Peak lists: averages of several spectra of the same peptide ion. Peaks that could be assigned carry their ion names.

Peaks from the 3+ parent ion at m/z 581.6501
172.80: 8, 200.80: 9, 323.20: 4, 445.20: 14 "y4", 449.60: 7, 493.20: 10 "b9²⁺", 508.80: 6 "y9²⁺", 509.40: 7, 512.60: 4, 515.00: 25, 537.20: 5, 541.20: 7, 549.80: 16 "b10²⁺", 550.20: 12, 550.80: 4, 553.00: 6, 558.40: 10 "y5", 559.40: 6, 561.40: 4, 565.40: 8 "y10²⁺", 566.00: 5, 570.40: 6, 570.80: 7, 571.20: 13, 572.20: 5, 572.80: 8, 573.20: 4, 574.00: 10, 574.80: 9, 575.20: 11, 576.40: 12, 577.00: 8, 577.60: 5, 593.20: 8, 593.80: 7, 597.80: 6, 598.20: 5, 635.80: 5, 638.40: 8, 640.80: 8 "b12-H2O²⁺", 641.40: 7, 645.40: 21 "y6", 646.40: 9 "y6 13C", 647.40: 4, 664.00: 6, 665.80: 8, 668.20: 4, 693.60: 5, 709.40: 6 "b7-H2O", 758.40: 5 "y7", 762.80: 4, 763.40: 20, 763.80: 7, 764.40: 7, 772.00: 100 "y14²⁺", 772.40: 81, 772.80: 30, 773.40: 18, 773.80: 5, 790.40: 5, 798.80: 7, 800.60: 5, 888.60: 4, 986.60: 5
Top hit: SLPANMIEEISLNIAK
Reliability: 90%
Monoisotopic mass: 1741.9284 Da
Share of listed intensity explained: 31%
Backbone bonds with an ion: 7 of 15
Order taken from the database: S1-L2, P3-M6, N13-K16

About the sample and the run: Source species: Danio rerio. Note that fragmentation was by CID. Low-resolution MS/MS; allow 0.5 m/z on fragment masses.